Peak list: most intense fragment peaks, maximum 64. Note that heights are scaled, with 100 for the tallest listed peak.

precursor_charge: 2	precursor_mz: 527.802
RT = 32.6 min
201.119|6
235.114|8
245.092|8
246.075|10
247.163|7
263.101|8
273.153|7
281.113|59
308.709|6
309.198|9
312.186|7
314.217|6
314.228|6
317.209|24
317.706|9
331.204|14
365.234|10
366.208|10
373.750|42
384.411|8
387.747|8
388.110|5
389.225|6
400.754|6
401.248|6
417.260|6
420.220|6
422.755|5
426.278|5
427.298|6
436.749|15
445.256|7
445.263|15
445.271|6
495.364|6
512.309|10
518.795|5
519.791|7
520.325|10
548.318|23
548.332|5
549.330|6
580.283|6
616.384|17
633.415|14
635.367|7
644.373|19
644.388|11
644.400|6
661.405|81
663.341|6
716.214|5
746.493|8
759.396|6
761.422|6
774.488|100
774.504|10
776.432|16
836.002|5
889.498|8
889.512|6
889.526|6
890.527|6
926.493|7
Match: KGKSFLLDF 0.50 or KGKSFILDF 0.50
Observed mass: 1053.589 Da
Assignments (first sequence): 263.101 (y2-H2O) | 273.153 (int GKS) | 281.113 (y2) | 314.217 (b3) | 331.204 (b6^2+) | 387.747 (b7^2+) | 401.248 (b4) | 420.220 (int GKSF) | 436.749 (b8-NH3^2+) | 445.263 (b8^2+) | 518.795 (precursor-H2O^2+) | 520.325 (a5) | 548.318 (b5) | 644.373 (b6-NH3) | 661.405 (b6) | 746.493 (a7) | 774.488 (b7) | 889.512 (b8) | 926.493 (y8)

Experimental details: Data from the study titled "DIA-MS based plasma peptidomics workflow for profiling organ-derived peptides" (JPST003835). Organism of origin: Mus musculus. The sample: material: plasma; extract: endogenous peptide extract. The spectra come from peptides that were not subjected to protease digestion. Note that the instrument was timsTOF HT.